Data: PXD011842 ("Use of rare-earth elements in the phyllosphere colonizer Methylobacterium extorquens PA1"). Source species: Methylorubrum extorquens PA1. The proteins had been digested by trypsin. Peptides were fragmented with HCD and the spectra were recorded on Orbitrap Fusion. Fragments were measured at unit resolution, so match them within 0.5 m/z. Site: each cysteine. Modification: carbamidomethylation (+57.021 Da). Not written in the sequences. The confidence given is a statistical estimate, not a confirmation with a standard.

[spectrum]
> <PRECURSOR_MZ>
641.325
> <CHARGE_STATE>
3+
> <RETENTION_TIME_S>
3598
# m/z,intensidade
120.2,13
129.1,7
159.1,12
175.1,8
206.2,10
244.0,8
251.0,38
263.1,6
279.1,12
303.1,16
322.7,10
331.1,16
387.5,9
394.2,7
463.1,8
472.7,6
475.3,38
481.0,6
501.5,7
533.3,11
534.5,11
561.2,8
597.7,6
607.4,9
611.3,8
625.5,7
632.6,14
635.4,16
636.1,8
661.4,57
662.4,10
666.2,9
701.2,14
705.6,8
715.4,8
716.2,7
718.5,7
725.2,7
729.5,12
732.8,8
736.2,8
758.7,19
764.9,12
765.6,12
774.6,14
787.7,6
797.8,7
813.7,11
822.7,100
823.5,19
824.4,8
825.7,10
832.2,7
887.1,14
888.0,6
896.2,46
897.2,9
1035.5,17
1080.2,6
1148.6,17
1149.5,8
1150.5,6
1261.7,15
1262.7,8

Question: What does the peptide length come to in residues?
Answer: Residues: 15.

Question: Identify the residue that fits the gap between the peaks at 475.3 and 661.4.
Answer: Observed difference: 186.1. Matching residue: tryptophan (W). Residue mass: 186.1.

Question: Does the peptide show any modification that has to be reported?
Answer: No.

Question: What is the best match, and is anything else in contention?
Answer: MFDVQREELIWGDRK
Posterior probability: 0.99

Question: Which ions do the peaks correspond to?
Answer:
ion	m/z
F immonium	120.2
y1-H2O	129.1
W immonium	159.1
a2	251.0
b2	279.1
y5^2+	331.1
b3	394.2
y4	475.3
y14^3+	597.7
precursor-H2O^3+	635.4
y5	661.4
y5 13C	662.4
y11^2+ or b11-H2O^2+	715.4
y12^2+	764.9
y6	774.6
y13^2+	822.7
y14-H2O^2+	887.1
y14^2+	896.2
b8	1035.5
b9	1148.6
b9 13C	1149.5
b10	1261.7
b10 13C	1262.7

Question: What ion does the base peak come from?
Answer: For m/z 822.7, the assignment is y13^2+: the last 13 residues (DVQREELIWGDRK), charge 2+.